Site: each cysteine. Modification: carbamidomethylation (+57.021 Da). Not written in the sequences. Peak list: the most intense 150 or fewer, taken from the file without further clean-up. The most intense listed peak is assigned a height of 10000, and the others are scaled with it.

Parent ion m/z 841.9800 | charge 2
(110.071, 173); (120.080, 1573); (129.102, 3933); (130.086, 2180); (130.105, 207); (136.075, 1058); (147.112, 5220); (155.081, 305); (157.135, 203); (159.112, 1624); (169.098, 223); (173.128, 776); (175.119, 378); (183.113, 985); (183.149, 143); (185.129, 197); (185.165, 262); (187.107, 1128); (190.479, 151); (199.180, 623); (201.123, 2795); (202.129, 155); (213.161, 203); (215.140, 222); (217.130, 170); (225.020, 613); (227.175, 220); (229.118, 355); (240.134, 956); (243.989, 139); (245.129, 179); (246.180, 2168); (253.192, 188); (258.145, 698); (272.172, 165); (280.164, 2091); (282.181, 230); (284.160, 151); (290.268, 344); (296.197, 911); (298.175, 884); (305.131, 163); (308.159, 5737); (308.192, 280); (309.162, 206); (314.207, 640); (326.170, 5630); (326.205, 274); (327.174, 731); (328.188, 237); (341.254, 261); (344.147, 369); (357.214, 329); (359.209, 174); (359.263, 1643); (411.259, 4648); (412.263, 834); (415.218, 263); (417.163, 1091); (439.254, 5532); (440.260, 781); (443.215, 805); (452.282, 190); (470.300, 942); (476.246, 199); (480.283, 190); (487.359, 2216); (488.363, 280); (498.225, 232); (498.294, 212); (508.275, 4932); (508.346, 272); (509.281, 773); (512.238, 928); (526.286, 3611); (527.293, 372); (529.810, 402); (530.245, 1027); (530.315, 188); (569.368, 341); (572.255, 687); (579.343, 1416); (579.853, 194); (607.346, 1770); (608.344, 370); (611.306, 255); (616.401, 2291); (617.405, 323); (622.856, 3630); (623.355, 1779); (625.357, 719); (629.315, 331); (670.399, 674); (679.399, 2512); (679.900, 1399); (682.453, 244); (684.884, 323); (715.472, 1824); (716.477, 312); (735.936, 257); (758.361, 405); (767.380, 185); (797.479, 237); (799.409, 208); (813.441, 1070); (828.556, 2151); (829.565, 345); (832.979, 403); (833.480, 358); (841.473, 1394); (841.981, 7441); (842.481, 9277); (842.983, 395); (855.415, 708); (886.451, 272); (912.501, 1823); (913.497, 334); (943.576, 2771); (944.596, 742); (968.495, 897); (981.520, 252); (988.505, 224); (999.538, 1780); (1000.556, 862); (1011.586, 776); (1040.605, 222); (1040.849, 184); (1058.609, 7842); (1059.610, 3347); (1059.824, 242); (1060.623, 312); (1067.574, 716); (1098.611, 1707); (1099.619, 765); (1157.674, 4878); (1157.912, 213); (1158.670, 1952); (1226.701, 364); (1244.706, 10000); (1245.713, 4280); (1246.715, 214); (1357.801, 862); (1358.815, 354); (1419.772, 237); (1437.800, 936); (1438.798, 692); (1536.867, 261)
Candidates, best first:
#1 [-17.0265]-QTLLSVDDLVEKLVK [99%]
Mods: cyclisation to pyroglutamate on the N-terminus
Calculated mass: 1681.9502 Da
Intensity explained: 84%
Bond coverage: 13 of 14
Protein match: N-acetylglucosamine-6-sulfatase (GNS, P15586)
Species: Homo sapiens
Neutral mass: 1681.945 Da
Residues the ladder does not order: Q1-T2
Explained peaks: 129.102 is y1-H2O, 130.086 is y1-NH3, 130.105 is y1-H2O M+1, 147.112 is y1, 159.112 is internal SV-CO, 169.098 is internal SV-H2O, 173.128 is internal LS-CO, 183.113 is internal LS-H2O, 185.165 is internal LV-CO, 187.107 is internal SV, 199.180 is internal LL-CO, 201.123 is internal LS, 202.129 is internal LS M+1, 213.161 is internal LV, 215.140 is internal TL, 227.175 is internal LL, 229.118 is internal DL, 240.134 is internal EK-H2O, 246.180 is y2, 258.145 is internal EK, 296.197 is internal LLS-H2O, 298.175 is a3, 308.159 is b3-H2O, 309.162 is b3-H2O M+1, 314.207 is internal LLS, 326.170 is b3, 327.174 is b3 M+1, 328.188 is internal DLV, 341.254 is y3-H2O, 344.147 is internal DDL, 357.214 is internal VEK, 359.263 is y3, 411.259 is a4, 412.263 is a4 M+1, 415.218 is internal LSVD, 417.163 is internal SVDD, 439.254 is b4, 440.260 is b4 M+1, 443.215 is internal VDDL, 470.300 is internal LVEK, 487.359 is y4, 488.363 is y4 M+1, 498.294 is a5, 508.275 is b5-H2O, 509.281 is b5-H2O M+1, 526.286 is b5, 527.293 is b5 M+1, 529.810 is y9²⁺, 530.315 is y9²⁺ M+1, 579.343 is y10²⁺, 607.346 is b6-H2O, 608.344 is b6-H2O M+1, 616.401 is y5, 617.405 is y5 M+1, 622.856 is y11²⁺, 623.355 is y11²⁺ M+1, 625.357 is b6, 670.399 is y12-H2O²⁺, 679.399 is y12²⁺, 679.900 is y12²⁺ M+1, 715.472 is y6, 716.477 is y6 M+1, 735.936 is y13²⁺, 828.556 is y7, 829.565 is y7 M+1, 832.979 is precursor-H2O²⁺, 833.480 is precursor-H2O²⁺ M+1, 841.981 is precursor²⁺, 842.481 is precursor²⁺ M+1, 842.983 is precursor²⁺ M+2, 855.415 is b8, 943.576 is y8, 968.495 is b9, 1040.605 is y9-H2O, 1058.609 is y9, 1059.610 is y9 M+1, 1060.623 is y9 M+2, 1067.574 is b10, 1157.674 is y10, 1158.670 is y10 M+1, 1226.701 is y11-H2O, 1244.706 is y11, 1245.713 is y11 M+1, 1246.715 is y11 M+2, 1357.801 is y12, 1358.815 is y12 M+1, 1419.772 is b13-H2O, 1437.800 is b13, 1438.798 is b13 M+1, 1536.867 is b14

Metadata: Organism of origin: Homo sapiens. Sample details: material: urine; clinical group: healthy; extract: protein fraction (ultrafiltration retentate, digested); fraction: fraction 3-5; method: LC-MS/MS, Q Exactive. How were the ions fragmented? By HCD.